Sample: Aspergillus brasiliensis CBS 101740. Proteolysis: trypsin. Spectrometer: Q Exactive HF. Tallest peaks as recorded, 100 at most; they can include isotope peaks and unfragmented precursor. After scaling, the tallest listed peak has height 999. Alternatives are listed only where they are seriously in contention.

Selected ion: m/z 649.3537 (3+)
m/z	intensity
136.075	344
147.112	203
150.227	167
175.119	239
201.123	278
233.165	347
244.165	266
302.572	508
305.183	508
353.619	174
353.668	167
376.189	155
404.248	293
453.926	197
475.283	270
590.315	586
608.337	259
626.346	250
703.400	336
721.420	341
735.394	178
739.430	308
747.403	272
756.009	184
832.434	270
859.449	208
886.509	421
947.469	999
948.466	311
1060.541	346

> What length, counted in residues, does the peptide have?
It contains 18 residues.

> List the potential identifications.
- EKAPSIIFIDELDAVGTK (0.99)

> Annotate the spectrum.
y9 at 947.47, y6 at 590.32, y3 at 305.18, b8 at 886.51, y10 at 1060.54, b7-18 at 721.42, y7 at 703.40, y9 iso1 at 948.47, b7 at 739.43, y4 at 404.25, SI internal at 201.12, y8 at 832.43, y5 at 475.28, b6-18 at 608.34, b6 at 626.35, y1 at 147.11

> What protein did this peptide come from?
26S proteasome regulatory subunit 6A (ASPBRDRAFT_44893, A0A1L9UG72), residues 301 to 318.

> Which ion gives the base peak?
It is y9 at m/z 947.469: the last 9 residues (DELDAVGTK), charge 1+.